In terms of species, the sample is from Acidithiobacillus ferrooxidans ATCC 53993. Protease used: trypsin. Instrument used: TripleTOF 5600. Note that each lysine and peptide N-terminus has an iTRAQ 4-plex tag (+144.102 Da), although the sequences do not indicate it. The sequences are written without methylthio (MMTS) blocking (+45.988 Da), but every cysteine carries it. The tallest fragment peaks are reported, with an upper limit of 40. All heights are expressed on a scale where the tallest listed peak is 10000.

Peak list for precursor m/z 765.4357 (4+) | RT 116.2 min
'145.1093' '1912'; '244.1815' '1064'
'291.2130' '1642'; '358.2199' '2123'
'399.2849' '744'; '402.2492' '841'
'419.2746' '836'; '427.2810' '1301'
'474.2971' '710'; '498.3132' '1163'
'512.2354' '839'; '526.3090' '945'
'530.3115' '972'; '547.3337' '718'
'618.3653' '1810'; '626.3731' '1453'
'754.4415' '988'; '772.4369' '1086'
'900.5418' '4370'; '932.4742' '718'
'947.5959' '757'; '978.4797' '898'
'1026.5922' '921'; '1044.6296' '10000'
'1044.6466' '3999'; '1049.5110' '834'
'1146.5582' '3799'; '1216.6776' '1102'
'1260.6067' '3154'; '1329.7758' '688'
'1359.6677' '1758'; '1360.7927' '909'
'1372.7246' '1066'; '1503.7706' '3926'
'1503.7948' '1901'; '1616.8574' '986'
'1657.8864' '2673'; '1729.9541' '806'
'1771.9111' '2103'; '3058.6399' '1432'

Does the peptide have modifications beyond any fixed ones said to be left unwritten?
None.

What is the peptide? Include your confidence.
VNPAFYRPAEVDILIGDPGKAQQK
Estimated confidence: 99%
Other possibilities: none

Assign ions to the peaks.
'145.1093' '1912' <cleaved tag>; '244.1815' '1064' <b1+>
'291.2130' '1642' <y1+>; '358.2199' '2123' <b2+>
'399.2849' '744' <none>; '402.2492' '841' <y2-NH3+>
'419.2746' '836' <y2+>; '427.2810' '1301' <a3+>
'474.2971' '710' <y6++>; '498.3132' '1163' <a4+>
'512.2354' '839' <int PAEVD>; '526.3090' '945' <b4+>
'530.3115' '972' <y3-NH3+>; '547.3337' '718' <y3+>
'618.3653' '1810' <y4+>; '626.3731' '1453' <int PGKAQ>
'754.4415' '988' <none>; '772.4369' '1086' <none>
'900.5418' '4370' <none>; '932.4742' '718' <none>
'947.5959' '757' <y6+>; '978.4797' '898' <none>
'1026.5922' '921' <none>; '1044.6296' '10000' <none>
'1044.6466' '3999' <y7+>; '1049.5110' '834' <none>
'1146.5582' '3799' <none>; '1216.6776' '1102' <y9+>
'1260.6067' '3154' <none>; '1329.7758' '688' <y10+>
'1359.6677' '1758' <none>; '1360.7927' '909' <none>
'1372.7246' '1066' <none>; '1503.7706' '3926' <b12+>
'1503.7948' '1901' <none>; '1616.8574' '986' <b13+>
'1657.8864' '2673' <none>; '1729.9541' '806' <b14+>
'1771.9111' '2103' <none>; '3058.6399' '1432' <none>

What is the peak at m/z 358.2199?
m/z 358.2199 is b2+: the first 2 residues (VN), charge 1+.